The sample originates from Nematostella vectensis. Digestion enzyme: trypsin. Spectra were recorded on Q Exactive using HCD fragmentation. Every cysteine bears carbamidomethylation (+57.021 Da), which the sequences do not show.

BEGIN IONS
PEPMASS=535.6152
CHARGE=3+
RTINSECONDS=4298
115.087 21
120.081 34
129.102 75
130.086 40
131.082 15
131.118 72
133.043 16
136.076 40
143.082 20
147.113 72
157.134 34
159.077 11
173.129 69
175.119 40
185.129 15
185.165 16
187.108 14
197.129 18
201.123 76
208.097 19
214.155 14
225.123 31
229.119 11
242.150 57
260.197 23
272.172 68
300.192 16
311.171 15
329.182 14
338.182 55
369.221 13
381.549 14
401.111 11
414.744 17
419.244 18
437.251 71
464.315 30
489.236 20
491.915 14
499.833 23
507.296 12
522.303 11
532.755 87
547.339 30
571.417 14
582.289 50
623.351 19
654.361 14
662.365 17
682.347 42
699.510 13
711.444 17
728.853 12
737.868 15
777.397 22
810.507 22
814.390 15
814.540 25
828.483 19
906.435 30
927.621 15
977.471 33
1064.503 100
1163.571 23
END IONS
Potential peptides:
  LQSLVSAEDDKMLR (99%)
Modified residues: none; Calculated monoisotopic mass: 1603.8240 Da; Bond coverage: 11 of 13; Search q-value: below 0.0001; Organism: Nematostella vectensis; Order not shown by the fragments: L1-Q2, M12-L13
Interpreted peaks: {"y1": 175.119, "a2": 214.155, "b2-NH3": 225.123, "b2": 242.150, "int SLV": 300.192, "b3-H2O": 311.171, "b3": 329.182, "y3": 419.244, "y8²⁺": 489.236, "y9²⁺": 532.755, "y4": 547.339, "y10²⁺": 582.289, "y5": 662.365, "y12²⁺": 682.347, "y13-NH3²⁺": 737.868, "y6": 777.397, "y7": 906.435, "y8": 977.471, "y9": 1064.503, "y10": 1163.571}
Probably co-isolated: AALDKLVVIK, 2+, precursor 535.35. Ions: b2 143.082, y1 147.113, y2 260.197, y5 571.417, y6 699.510, b7 711.444, b8 810.507, y7 814.540, y8 927.621